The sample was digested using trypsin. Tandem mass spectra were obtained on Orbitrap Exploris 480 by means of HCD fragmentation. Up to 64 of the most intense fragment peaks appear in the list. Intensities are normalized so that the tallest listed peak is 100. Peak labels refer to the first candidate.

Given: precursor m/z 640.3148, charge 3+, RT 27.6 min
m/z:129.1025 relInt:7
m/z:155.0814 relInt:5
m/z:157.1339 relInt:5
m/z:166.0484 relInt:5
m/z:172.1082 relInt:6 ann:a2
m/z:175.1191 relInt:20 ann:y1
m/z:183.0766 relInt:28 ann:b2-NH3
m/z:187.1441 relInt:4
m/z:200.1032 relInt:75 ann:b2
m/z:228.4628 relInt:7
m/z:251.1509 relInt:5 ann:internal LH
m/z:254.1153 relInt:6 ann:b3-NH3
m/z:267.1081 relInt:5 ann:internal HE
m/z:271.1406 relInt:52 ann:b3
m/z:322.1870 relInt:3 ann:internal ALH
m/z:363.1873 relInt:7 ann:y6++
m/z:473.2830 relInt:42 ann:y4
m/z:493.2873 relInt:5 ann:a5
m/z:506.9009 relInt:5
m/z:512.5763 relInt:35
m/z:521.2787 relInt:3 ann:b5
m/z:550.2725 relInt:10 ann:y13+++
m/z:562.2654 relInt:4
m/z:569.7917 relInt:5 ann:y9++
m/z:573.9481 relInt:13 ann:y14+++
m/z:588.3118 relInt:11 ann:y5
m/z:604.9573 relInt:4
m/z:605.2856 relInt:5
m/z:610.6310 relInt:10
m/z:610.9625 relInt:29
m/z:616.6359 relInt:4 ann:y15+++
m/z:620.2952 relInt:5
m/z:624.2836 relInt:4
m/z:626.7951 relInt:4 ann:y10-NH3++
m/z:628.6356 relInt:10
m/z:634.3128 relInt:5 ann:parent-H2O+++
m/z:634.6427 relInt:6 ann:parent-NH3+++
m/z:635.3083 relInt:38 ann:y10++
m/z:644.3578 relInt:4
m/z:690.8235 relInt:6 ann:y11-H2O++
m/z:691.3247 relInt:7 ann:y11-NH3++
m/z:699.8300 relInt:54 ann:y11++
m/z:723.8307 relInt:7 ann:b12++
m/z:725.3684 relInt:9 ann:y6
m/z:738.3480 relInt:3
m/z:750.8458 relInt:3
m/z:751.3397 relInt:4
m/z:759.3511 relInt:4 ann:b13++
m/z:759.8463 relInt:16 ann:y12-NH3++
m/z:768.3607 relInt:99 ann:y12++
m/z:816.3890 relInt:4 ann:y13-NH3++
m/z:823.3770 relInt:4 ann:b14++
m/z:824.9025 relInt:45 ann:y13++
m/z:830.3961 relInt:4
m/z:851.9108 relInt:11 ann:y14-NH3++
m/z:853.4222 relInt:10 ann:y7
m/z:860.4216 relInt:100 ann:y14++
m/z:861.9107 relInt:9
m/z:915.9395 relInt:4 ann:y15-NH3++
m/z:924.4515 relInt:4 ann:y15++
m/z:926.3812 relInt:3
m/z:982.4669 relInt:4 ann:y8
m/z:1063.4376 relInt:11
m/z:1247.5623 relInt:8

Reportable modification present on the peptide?
No reportable modification.

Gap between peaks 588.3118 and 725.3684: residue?
A residue mass of 137.0589, that of histidine (H), matches the observed gap of 137.0566.

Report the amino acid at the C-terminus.
The residue is arginine (R).

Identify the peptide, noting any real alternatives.
AQALHEMREQHDAQVR
Confidence: secure
Next best: -